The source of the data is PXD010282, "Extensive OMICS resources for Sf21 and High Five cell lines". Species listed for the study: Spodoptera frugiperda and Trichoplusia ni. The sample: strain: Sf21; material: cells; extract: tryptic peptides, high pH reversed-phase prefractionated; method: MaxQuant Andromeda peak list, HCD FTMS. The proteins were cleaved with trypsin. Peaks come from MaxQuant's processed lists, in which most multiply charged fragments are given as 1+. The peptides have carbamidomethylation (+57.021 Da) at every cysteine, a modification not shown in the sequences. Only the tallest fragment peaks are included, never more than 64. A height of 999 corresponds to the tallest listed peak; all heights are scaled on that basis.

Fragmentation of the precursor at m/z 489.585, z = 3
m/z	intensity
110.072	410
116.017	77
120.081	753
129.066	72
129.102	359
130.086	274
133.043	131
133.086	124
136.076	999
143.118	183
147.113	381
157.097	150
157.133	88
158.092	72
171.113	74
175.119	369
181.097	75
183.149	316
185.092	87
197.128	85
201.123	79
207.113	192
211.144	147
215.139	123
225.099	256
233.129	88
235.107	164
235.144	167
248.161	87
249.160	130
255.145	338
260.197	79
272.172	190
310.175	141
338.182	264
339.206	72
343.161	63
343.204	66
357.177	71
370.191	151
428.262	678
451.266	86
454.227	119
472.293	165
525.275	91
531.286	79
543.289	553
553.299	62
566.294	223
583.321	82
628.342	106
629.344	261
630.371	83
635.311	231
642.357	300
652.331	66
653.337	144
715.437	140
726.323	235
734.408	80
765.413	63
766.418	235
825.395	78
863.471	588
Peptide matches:
  SHLIDCVVDGVPR (0.99)
Modified residues: only the fixed ones
Elemental formula: C62H103N19O20S
Calculated mass: 1465.7347 Da
Share of listed intensity explained: 34%
Bonds covered: 10 of 12
Neutral mass: 1465.733 Da
Peaks accounted for:
- 110.072: immonium H
- 133.043: immonium C(cam)
- 158.092: y1-NH3
- 175.119: y1
- 225.099: b2
- 255.145: y2-NH3
- 272.172: y2
- 338.182: b3
- 428.262: y4
- 451.266: b4
- 525.275: y5-H2O
- 543.289: y5
- 566.294: b5
- 642.357: y6
- 726.323: b6
- 825.395: b7